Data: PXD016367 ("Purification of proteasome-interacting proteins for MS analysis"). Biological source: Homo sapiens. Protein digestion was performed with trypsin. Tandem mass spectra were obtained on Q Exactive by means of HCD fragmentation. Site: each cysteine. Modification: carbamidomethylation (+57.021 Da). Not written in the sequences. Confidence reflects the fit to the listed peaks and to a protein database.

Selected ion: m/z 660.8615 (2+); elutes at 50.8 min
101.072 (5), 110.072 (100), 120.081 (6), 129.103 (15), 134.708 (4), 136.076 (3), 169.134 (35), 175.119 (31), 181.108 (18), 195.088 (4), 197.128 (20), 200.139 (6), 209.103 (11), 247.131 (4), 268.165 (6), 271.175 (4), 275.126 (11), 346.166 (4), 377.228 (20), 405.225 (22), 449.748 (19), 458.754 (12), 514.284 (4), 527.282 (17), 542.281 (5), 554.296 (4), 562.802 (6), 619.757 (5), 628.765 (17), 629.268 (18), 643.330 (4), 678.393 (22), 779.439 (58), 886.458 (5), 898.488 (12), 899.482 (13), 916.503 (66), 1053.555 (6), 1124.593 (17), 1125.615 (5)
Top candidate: [+26.0157]-AVAHHTTAAFIR, fairly confident
PTMs: an acetaldehyde adduct on the N-terminus | Precursor mass error: -1.1 ppm | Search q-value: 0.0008 | Neutral mass: 1319.708 Da | Order not shown by the fragments: A1-V2, T7-A9, F10-I11
Fragment assignments: 110.07 = imm(H); 120.08 = imm(F); 169.13 = a2; 175.12 = y1; 181.11 = internal-AH-CO; 197.13 = b2; 209.10 = internal-AH; 247.13 = internal-HH-CO; 268.17 = b3; 271.18 = y2-NH3; 275.13 = internal-HH; 377.23 = a4; 405.23 = b4; 449.75 = y8-H2O^2; 458.75 = y8^2; 527.28 = y9^2; 542.28 = b5; 562.80 = y10^2; 643.33 = b6; 678.39 = y6; 779.44 = y7; 886.46 = b9; 898.49 = y8-H2O; 899.48 = y8-NH3; 916.50 = y8; 1053.56 = y9; 1124.59 = y10